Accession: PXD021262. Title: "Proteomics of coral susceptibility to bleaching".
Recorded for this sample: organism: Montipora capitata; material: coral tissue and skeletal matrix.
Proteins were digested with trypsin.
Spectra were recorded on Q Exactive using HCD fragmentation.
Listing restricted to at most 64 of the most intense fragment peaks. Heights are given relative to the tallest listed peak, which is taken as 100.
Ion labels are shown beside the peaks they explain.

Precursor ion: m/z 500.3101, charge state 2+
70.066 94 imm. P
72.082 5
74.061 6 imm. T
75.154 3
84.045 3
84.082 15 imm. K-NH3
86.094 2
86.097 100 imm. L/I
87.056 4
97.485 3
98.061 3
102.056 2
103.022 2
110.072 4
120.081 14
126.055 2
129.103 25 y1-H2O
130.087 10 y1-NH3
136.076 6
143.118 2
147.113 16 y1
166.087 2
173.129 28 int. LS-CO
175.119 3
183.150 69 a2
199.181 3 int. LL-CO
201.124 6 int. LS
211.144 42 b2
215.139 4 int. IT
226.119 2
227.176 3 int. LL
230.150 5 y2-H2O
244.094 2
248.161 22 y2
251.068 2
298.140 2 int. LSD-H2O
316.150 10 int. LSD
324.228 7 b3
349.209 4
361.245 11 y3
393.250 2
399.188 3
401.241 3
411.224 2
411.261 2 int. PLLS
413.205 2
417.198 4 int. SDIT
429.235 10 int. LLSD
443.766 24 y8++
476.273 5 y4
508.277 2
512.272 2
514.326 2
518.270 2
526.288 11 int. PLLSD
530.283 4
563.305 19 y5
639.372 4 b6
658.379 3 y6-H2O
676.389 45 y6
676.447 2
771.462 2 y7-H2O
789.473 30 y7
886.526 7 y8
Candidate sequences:
1) IPLLSDITK	0.99
PTMs: none
Precursor mass error: +4.4 ppm
Intensity explained: 87%
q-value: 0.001
Measured neutral mass: 998.606 Da